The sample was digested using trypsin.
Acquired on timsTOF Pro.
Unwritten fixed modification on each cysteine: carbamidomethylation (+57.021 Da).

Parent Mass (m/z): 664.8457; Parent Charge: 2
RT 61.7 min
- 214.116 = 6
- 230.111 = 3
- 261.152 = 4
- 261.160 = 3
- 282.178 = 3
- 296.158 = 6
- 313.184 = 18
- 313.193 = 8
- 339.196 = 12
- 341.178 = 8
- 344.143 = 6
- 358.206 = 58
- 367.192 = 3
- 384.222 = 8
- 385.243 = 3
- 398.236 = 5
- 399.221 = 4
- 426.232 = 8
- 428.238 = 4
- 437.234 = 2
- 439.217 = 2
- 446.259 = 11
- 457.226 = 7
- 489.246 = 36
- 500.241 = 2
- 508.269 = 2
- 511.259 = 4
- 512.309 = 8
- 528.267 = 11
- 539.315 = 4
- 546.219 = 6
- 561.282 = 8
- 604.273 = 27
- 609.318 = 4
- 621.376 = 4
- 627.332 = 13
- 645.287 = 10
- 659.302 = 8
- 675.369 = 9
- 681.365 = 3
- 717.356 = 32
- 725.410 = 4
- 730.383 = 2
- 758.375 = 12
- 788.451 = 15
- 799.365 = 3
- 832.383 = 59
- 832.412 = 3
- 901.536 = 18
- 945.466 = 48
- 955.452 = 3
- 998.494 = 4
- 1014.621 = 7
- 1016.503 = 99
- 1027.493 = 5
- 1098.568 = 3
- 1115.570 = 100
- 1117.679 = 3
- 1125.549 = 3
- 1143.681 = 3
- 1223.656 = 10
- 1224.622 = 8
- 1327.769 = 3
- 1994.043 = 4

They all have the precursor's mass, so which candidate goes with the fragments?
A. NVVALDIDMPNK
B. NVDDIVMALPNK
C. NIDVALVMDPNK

The answer is NVVALDIDMPNK, option A.

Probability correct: 0.99
Peak assignments:
- 214.116: b2
- 261.152: y2
- 296.158: b3-NH3
- 313.184: b3
- 341.178: y3-NH3
- 344.143: internal DID
- 358.206: y3
- 367.192: b4-NH3
- 384.222: b4
- 399.221: internal VALD
- 457.226: internal LDID
- 489.246: y4
- 500.241: y9-NH3++
- 604.273: y5
- 717.356: y6
- 725.410: b7
- 832.383: y7
- 945.466: y8
- 998.494: y9-H2O
- 1016.503: y9
- 1115.570: y10
Likely co-fragmented peptide: SPQIIILDPTTK/2 at m/z 663.38, with b4 426.232, y4 446.259, b5 539.315, y5 561.282